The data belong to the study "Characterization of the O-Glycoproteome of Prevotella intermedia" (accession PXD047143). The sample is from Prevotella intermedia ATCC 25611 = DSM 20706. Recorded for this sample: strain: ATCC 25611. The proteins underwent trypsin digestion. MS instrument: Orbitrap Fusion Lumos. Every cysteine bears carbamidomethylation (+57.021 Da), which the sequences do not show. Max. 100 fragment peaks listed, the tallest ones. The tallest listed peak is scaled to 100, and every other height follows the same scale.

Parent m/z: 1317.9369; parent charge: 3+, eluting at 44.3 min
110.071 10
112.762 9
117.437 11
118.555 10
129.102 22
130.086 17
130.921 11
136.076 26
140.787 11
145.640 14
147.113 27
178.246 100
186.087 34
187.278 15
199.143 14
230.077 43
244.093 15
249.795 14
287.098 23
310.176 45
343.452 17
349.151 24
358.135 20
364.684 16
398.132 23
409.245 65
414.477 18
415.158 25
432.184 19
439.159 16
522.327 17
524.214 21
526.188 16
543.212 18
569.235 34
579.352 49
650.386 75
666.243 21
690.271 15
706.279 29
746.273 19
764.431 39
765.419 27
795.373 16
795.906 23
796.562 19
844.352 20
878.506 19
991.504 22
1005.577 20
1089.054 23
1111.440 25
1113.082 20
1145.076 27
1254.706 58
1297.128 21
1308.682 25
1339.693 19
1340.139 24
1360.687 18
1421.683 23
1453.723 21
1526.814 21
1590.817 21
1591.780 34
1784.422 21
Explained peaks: 147.113: y1; 310.176: y2; 409.245: y3; 522.327: y4; 579.352: y5; 650.386: y6; 765.419: y7; 878.506: y8; 1339.693: y12; 1453.723: y13; 1590.817: y14; 795.906: y14^2; 1089.054: y19^2; 230.077: b2; 287.098: b3; 358.135: b4; 415.158: b5; 543.212: b6; 706.279: b7; 1111.440: b11; 129.102: y1-H2O; 130.086: y1-NH3; 398.132: b5-NH3; 526.188: b6-NH3; 746.273: b8-NH3; 186.087: int(GQ); 244.093: int(DQ); 349.151: int(GQY); 110.071: imm. H; 136.076: imm. Y
Candidate: NDGAGQYGYNAYSNGDQPVYNIHNSM[+15.9949]VQLN[+0.9840]AGIVYK
Certainty: 0.55
Next best: NDGAGQYGYNAYSNGDQPVYNIHN[+0.9840]SM[+15.9949]VQLNAGIVYK, 0.25
Positional isomers that this scan does not fully resolve.
Precursor neutral mass: 3950.789 Da